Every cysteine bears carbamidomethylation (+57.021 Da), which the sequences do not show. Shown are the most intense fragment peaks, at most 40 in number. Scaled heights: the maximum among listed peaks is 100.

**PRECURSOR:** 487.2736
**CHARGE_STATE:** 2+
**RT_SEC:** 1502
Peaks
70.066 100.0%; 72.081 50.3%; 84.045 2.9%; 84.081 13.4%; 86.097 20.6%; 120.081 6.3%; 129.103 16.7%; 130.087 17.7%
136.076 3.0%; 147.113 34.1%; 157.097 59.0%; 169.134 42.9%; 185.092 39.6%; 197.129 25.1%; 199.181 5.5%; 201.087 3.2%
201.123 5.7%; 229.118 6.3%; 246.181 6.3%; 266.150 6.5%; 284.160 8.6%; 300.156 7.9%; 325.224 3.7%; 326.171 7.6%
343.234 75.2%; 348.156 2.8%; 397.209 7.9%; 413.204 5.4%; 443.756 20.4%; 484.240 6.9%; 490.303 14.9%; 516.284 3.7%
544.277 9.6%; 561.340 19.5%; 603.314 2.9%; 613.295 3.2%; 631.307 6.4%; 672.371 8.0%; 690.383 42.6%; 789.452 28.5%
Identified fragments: immonium P 70.066, immonium V 72.081, immonium E-H2O 84.045, immonium K-NH3 84.081, immonium F 120.081, y1-H2O 129.103, y1-NH3 130.087, y1 147.113, a2 157.097, PV-CO internal 169.134, b2 185.092, PV internal 197.129, EA internal 201.087, VE-CO internal 201.123, VE internal 229.118, y2 246.181, b3-H2O 266.150, b3 284.160, VEA internal 300.156, y3-H2O 325.224, PVE internal 326.171, y3 343.234, EAF internal 348.156, PVEA internal 397.209, b4 413.204, y8++ 443.756, b5 484.240, y4 490.303, PVEAF internal 544.277, y5 561.340, a6 603.314, b6-H2O 613.295, b6 631.307, y6-H2O 672.371, y6 690.383, y7 789.452
Top hit: SPVEAFPVK
Probability: 99%
Molecular formula: C46H72N10O13; Error: +4.7 ppm; Intensity explained: 96%; Cleavages seen: 8 of 8; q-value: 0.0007; Residues the ladder does not order: none

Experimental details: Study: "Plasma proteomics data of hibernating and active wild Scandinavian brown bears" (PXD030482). Species of origin: Ursus arctos arctos. EDTA plasma denatured with deoxycholate, reduced, alkylated, 50K MWCO filtration, permeate trypsin digested, StageTip desalted; nanoLC (C18, 60 min gradient) Q Exactive HF, data-dependent top-20 HCD, positive mode. Sample details: material: blood plasma (EDTA); extract: 50K MWCO filter permeate. The protease here was trypsin. How were the spectra acquired? On Q Exactive HF, using HCD.